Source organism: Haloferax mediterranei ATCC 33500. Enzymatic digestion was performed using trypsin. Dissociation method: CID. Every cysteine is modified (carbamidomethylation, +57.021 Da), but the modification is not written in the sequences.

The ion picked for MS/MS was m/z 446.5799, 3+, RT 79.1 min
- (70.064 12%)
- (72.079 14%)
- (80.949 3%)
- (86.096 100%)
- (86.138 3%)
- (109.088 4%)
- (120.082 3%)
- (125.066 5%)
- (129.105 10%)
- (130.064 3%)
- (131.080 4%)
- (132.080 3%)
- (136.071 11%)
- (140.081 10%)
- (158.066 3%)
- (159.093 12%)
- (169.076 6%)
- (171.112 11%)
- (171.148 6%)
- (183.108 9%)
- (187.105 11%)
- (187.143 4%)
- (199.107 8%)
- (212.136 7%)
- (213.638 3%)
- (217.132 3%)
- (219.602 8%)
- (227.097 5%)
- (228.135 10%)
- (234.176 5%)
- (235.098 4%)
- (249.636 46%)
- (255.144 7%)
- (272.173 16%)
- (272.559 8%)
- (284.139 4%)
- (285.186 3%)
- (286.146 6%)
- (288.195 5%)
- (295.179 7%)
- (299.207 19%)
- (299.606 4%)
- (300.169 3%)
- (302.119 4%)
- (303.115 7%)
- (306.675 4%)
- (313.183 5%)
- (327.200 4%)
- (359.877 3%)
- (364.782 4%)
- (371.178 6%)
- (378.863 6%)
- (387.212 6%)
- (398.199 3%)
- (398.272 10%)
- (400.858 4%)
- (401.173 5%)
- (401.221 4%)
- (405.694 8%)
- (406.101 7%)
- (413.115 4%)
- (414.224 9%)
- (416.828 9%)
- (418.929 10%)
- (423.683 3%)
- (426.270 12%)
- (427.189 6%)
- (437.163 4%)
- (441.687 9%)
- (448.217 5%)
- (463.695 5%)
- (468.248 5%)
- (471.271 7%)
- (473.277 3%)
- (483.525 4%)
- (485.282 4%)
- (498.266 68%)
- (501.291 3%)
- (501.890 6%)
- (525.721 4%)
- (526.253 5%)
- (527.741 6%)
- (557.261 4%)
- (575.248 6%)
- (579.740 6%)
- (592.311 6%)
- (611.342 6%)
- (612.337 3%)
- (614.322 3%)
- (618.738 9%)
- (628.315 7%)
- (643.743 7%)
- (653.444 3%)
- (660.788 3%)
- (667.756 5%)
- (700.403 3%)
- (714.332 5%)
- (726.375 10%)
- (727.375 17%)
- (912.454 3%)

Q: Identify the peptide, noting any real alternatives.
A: LGGVVWDLPEPR (confidence 99%)

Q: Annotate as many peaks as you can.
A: 70.06 Imm-P; 72.08 Imm-V; 86.10 Imm-L/I; 159.09 Imm-W; 171.11 b(2); 228.14 b(3); 249.64 y(4)²⁺; 255.14 y(2)-NH3; 272.17 y(2); 299.21 a(4); 327.20 b(4); 398.27 a(5); 426.27 b(5); 448.22 y(7)-NH3²⁺; 498.27 y(4); 611.34 y(5); 726.38 y(6); 727.38 b(7); 912.45 y(7)

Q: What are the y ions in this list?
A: y2, y4, y5, y6 and y7.

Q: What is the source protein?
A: NADH dehydrogenase, subunit CD (Ubiquinone) (nuoCD, I3R386), residues 339 to 350; number of other genes with the same peptide: 1.